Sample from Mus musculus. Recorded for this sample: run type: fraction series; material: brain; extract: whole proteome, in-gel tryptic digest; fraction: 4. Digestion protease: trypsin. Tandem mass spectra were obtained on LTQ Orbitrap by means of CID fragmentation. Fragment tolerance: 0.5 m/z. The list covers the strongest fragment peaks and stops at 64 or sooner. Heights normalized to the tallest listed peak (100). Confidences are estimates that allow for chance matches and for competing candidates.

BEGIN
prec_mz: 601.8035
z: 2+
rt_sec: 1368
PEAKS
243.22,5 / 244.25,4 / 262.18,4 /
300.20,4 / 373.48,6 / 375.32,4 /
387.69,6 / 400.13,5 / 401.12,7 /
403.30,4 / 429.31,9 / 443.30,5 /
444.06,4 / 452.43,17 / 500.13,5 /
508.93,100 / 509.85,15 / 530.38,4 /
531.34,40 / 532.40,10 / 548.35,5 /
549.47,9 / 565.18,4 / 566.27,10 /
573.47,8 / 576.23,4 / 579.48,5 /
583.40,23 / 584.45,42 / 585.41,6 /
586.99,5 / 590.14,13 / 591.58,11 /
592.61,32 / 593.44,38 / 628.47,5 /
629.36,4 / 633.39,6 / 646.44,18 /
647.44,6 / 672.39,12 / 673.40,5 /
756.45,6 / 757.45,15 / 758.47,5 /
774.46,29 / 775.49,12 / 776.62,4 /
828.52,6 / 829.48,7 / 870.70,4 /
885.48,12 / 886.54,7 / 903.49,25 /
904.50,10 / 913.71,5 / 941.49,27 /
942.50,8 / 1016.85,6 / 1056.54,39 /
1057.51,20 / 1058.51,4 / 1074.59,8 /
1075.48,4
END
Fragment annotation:
262.18,y2
300.20,b3
375.32,y3
429.31,b4
452.43,y7^2
508.93,y8^2
531.34,y4
532.40,y4 isotope
573.47,y9^2
592.61,parent-H2O^2
628.47,y5-H2O
646.44,y5
647.44,y5 isotope
672.39,b6
673.40,b6 isotope
756.45,y6-H2O
757.45,y6-NH3
758.47,y6-NH3 isotope
774.46,y6
775.49,y6 isotope
828.52,b7
885.48,y7-H2O
903.49,y7
904.50,y7 isotope
941.49,b8
942.50,b8 isotope
1056.54,b9
1057.51,b9 isotope
Proposed peptides:
* GEIEQDRIDK - very strong, 99%
PTMs: none | Formula: C49H83N15O20 | Theoretical neutral mass: 1201.5939 Da | Error: -1.2 ppm | Cleavages seen: 9 of 9 | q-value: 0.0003 | From protein: Calcium-transporting ATPase (Atp2b2, D5L240) | Protein positions: 771-780 | Taxon: Mus musculus | Measured neutral mass: 1201.592 Da | Order not shown by the fragments: none